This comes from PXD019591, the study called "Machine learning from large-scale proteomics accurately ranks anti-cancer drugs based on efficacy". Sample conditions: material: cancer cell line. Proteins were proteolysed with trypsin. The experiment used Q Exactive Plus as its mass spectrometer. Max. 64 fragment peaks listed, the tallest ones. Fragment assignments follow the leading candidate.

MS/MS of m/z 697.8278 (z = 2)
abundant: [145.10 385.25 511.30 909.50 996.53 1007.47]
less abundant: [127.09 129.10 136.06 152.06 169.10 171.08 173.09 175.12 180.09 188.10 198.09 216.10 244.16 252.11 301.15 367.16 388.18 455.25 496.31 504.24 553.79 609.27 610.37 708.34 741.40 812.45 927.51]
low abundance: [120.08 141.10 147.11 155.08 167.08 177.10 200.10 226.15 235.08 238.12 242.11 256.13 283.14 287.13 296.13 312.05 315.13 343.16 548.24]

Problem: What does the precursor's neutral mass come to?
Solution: 1393.641 Da, found by subtracting 1.00728 from the m/z and multiplying the difference by 2.

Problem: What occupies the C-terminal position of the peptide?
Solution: That is arginine (R).

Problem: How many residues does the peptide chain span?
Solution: Length: 13 residues.

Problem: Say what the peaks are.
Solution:
175.12: y1
385.25: y3
609.27: y5
708.34: y6
1007.47: y9
504.24: y9++
173.09: b2
301.15: b3
388.18: b4
511.30: y5-H3PO4
610.37: y6-H3PO4
741.40: y7-H3PO4
812.45: y8-H3PO4
909.50: y9-H3PO4
455.25: y9-H3PO4++
996.53: y10-H3PO4
155.08: b2-H2O
283.14: b3-H2O
145.10: a2
141.10: int(PA-CO)
169.10: int(PA)
188.10: int(QS-CO)
198.09: int(QS-H2O)
200.10: int(AQ)
216.10: int(QS)
238.12: int(SPA-H2O)
256.13: int(SPA)
287.13: int(AQS)

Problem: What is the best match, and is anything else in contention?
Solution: TAQSPAMVGS[Phospho]PIR (confident, 99%)

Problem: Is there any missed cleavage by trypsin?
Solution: Missed sites: 0.

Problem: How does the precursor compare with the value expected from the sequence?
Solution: m/z calculated: 697.8285. Resulting error: -1.0 ppm.